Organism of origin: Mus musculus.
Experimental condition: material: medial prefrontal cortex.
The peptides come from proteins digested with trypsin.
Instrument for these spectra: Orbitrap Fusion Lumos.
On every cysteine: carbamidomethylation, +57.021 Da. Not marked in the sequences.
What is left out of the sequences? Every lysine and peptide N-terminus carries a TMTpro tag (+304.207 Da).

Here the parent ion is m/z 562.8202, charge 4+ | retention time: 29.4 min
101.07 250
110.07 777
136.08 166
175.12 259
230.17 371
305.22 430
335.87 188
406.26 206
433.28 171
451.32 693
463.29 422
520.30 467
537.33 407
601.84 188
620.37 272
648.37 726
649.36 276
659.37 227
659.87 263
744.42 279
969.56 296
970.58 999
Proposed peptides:
1. TGGQLGLDHLRDTEK (prob. 99%)
Theoretical neutral mass: 2247.2468 Da
Error: +2.2 ppm
Share of listed intensity explained: 62%
Bond coverage: 8 of 14
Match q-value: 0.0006
Protein: Rab3 GTPase-activating protein catalytic subunit (Rab3gap1, Q80UJ7)
Measured neutral mass: 2247.252 Da
Ion assignments: 101.07 (immonium Q), 110.07 (immonium H), 305.22 (tag ion), 406.26 (b1), 451.32 (y1), 463.29 (b2), 520.30 (b3), 601.84 (y7++), 620.37 (a4), 648.37 (b4), 659.37 (y8++), 659.87 (y8++ isotope), 744.42 (y10++)